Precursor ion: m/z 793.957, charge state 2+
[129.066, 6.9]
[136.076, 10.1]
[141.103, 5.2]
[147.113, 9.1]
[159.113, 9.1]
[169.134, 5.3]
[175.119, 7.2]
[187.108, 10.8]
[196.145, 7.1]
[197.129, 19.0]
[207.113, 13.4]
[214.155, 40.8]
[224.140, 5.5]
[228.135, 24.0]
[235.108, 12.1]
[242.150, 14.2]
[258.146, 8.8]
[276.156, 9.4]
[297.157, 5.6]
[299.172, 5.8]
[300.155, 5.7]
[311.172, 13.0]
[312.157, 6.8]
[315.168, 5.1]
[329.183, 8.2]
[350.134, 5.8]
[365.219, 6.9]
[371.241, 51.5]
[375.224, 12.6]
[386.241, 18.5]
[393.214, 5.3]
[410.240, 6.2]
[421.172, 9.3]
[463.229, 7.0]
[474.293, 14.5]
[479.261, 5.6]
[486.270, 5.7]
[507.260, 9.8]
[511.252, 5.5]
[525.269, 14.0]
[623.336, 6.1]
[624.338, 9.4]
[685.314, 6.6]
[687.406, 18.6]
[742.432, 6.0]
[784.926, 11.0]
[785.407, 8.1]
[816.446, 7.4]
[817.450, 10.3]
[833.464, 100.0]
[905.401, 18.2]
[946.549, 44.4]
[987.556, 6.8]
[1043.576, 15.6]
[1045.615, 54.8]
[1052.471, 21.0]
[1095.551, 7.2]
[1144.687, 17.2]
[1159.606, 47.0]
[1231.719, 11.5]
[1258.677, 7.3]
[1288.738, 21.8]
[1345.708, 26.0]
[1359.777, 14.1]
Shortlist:
- LNAGSVVLPLHDPVR - very strong
Monoisotopic mass: 1585.8940 Da
Bonds covered: 10 of 14
Protein: Linear gramicidin synthase subunit B (lgrB1, A0ABY3YSQ8)
Taxon: Streptomyces rimosus
Precursor neutral mass: 1585.899 Da
Residues the ladder does not order: L1-N2, P9-H11, P13-V14
Fragment matches:
[129.066, 6.9] [AG internal]
[136.076, 10.1] [?]
[141.103, 5.2] [?]
[147.113, 9.1] [?]
[159.113, 9.1] [SV-CO internal]
[169.134, 5.3] [PV-CO internal]
[175.119, 7.2] [y_1]
[187.108, 10.8] [SV internal]
[196.145, 7.1] [?]
[197.129, 19.0] [PV internal]
[207.113, 13.4] [?]
[214.155, 40.8] [?]
[224.140, 5.5] [?]
[228.135, 24.0] [b_2]
[235.108, 12.1] [?]
[242.150, 14.2] [?]
[258.146, 8.8] [?]
[276.156, 9.4] [?]
[297.157, 5.6] [?]
[299.172, 5.8] [b_3]
[300.155, 5.7] [?]
[311.172, 13.0] [?]
[312.157, 6.8] [DPV internal]
[315.168, 5.1] [AGSV internal]
[329.183, 8.2] [?]
[350.134, 5.8] [?]
[365.219, 6.9] [?]
[371.241, 51.5] [y_3]
[375.224, 12.6] [?]
[386.241, 18.5] [?]
[393.214, 5.3] [?]
[410.240, 6.2] [?]
[421.172, 9.3] [?]
[463.229, 7.0] [PLHD internal]
[474.293, 14.5] [?]
[479.261, 5.6] [?]
[486.270, 5.7] [y_4]
[507.260, 9.8] [?]
[511.252, 5.5] [?]
[525.269, 14.0] [b_6-NH3]
[623.336, 6.1] [?]
[624.338, 9.4] [b_7-NH3]
[685.314, 6.6] [?]
[687.406, 18.6] [?]
[742.432, 6.0] [?]
[784.926, 11.0] [?]
[785.407, 8.1] [?]
[816.446, 7.4] [y_7-NH3]
[817.450, 10.3] [?]
[833.464, 100.0] [y_7]
[905.401, 18.2] [?]
[946.549, 44.4] [y_8]
[987.556, 6.8] [?]
[1043.576, 15.6] [?]
[1045.615, 54.8] [y_9]
[1052.471, 21.0] [?]
[1095.551, 7.2] [?]
[1144.687, 17.2] [y_10]
[1159.606, 47.0] [?]
[1231.719, 11.5] [y_11]
[1258.677, 7.3] [?]
[1288.738, 21.8] [y_12]
[1345.708, 26.0] [?]
[1359.777, 14.1] [y_13]

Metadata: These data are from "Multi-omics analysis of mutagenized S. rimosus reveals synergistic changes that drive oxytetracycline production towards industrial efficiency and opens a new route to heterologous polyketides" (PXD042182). Sample organism: Streptomyces rimosus subsp. rimosus. Experimental condition: material: cells. Proteins were proteolysed with trypsin. Acquisition was done on Q Exactive HF. Fragment peaks have been charge-reduced to 1+ wherever their charge could be determined.